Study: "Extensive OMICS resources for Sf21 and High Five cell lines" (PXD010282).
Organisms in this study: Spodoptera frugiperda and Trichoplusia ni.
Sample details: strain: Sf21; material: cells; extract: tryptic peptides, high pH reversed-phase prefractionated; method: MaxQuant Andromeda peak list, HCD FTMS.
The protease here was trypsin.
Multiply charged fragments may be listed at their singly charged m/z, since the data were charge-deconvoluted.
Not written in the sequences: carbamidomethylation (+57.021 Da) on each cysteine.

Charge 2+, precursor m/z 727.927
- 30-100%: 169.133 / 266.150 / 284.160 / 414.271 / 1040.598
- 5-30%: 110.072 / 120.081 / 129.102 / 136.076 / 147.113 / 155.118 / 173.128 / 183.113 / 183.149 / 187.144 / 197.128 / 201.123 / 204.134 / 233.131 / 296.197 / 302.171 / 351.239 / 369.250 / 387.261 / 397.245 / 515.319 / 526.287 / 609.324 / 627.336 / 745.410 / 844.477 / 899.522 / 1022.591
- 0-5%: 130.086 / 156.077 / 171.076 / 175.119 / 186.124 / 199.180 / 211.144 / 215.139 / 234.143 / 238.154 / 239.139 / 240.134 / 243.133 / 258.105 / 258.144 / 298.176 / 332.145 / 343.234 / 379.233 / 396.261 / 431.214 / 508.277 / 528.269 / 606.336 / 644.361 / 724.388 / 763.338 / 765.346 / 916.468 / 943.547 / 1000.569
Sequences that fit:
#1 ISTIPVVTETPLGK (confidence 99%)
Modified residues: none | Theoretical neutral mass: 1453.8392 Da | Bond coverage: 11 of 13 | Neutral mass: 1453.839 Da
Fragment assignments:
129.10,y1-H2O
130.09,y1-NH3
147.11,y1
169.13,int. PV-CO
173.13,a2
183.11,b2-H2O
183.15,int. IP-CO
186.12,y2-H2O
187.14,int. TI-CO
197.13,int. PV
201.12,b2
204.13,y2
211.14,int. IP
215.14,int. TI
284.16,b3-H2O
296.20,int. PVV
302.17,b3
332.15,int. TET
396.26,y4-H2O
397.25,b4-H2O
414.27,y4
431.21,int. VTET
515.32,y5
526.29,int. PVVTE
627.34,y6-NH3
644.36,y6
745.41,y7
844.48,y8
943.55,y9
1022.59,y10-H2O
1040.60,y10